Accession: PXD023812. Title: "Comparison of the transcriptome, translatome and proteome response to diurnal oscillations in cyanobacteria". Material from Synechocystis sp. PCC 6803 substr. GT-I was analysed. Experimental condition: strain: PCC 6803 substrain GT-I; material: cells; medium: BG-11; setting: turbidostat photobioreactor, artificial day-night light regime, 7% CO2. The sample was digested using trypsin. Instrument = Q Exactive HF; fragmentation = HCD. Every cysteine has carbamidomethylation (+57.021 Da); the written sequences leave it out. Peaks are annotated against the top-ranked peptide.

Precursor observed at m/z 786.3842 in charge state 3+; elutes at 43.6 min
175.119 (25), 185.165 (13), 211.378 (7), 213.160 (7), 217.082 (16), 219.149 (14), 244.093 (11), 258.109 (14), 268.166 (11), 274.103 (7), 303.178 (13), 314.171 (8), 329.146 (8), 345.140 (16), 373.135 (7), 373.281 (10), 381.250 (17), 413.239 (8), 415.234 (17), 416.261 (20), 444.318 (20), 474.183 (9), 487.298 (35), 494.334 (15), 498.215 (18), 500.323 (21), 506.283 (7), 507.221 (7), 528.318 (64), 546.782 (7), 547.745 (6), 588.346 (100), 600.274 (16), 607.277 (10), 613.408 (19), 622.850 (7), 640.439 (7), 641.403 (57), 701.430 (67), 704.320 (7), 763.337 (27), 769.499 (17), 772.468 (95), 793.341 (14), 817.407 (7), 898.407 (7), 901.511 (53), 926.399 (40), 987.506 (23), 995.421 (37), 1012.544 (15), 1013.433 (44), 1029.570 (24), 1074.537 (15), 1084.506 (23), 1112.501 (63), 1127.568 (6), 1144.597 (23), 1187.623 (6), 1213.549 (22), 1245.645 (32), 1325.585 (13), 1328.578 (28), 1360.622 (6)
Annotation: 175.119 = y1, 217.082 = internal-TD, 244.093 = b3, 258.109 = internal-QE, 303.178 = y2, 314.171 = internal-EAI, 329.146 = internal-QEA, 345.140 = internal-TDQ, 373.135 = internal-DQE, 416.261 = y3, 474.183 = internal-TDQE, 487.298 = y4, 498.215 = b9-H2O++, 506.283 = y9-H2O++, 507.221 = b9++, 547.745 = b10-H2O++, 588.346 = y5, 600.274 = b6, 607.277 = b11++, 701.430 = y6, 763.337 = b7, 772.468 = y7, 793.341 = b14++, 898.407 = a8, 901.511 = y8, 926.399 = b8, 995.421 = b9-H2O, 1012.544 = y9-NH3, 1013.433 = b9, 1029.570 = y9, 1084.506 = a10, 1112.501 = b10, 1127.568 = y10-NH3, 1144.597 = y10, 1213.549 = b11, 1245.645 = y11, 1328.578 = b12
Likeliest peptide: DAGRAEYYSVTDQEAITALQR
Confidence in the match: 99%
Molecular formula: C100H157N29O37
Theoretical neutral mass: 2356.1295 Da
Mass error: +0.5 ppm
Explained intensity: 70%
Bond coverage: 16 of 20
Source protein: Tryptophan synthase beta chain (trpB, Q59992)
Location: 336-356
Order not fixed by the main ion series: D1-G3, R4-E6